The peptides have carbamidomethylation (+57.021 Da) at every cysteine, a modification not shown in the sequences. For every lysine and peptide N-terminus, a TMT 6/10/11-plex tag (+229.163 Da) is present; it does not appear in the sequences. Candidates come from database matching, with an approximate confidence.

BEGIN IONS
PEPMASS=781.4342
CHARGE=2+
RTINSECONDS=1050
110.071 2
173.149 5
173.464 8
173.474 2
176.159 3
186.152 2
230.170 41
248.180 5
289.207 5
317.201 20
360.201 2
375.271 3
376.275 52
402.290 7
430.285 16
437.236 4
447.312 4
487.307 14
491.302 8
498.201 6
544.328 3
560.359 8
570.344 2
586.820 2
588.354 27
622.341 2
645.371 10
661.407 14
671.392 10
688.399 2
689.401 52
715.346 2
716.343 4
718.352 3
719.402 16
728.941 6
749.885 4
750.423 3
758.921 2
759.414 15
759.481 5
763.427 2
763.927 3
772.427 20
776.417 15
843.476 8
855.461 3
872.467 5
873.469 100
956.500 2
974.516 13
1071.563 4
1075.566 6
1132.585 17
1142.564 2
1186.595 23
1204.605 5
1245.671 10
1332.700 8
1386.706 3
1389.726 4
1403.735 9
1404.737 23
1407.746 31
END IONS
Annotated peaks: 230.170 (whole tag); 289.207 (a1); 317.201 (b1); 376.275 (y1); 402.290 (a2); 430.285 (b2); 437.236 (y6²⁺); 487.307 (b3); 491.302 (y2); 498.201 (PGPMD internal); 560.359 (a4); 570.344 (b4-H2O); 588.354 (b4); 622.341 (y3); 661.407 (a5); 671.392 (b5-H2O); 689.401 (b5); 719.402 (y4); 772.427 (parent-H2O²⁺); 776.417 (y5); 843.476 (b7); 855.461 (y6-H2O); 873.469 (y6); 956.500 (y7-H2O); 974.516 (y7); 1071.563 (b9); 1075.566 (y8); 1132.585 (y9); 1186.595 (b10); 1245.671 (y10)
Best hit: SLGTTPGPMDK - high
Modified residues: only the fixed ones
Elemental formula: C62[13C]8H118N14[15N]2O21S
Precursor mass error: -3.1 ppm
Share of listed intensity explained: 74%
Cleavages seen: 10 of 10
From protein: uracil phosphoribosyltransferase (CTHT_0026710, G0S6M2)
Position in protein: 52-62

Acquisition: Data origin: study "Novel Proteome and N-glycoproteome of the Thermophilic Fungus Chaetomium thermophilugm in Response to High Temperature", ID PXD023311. organism=Thermochaetoides thermophila. Sample details: strain: CGMCC 3.17990; material: mycelium; medium: CCM medium; time: 3 days growth; temperature: 30, 50 and 55 °C mixed in one TMT set; fraction: 6. Digestion enzyme: trypsin. These are HCD spectra acquired on Q Exactive Plus.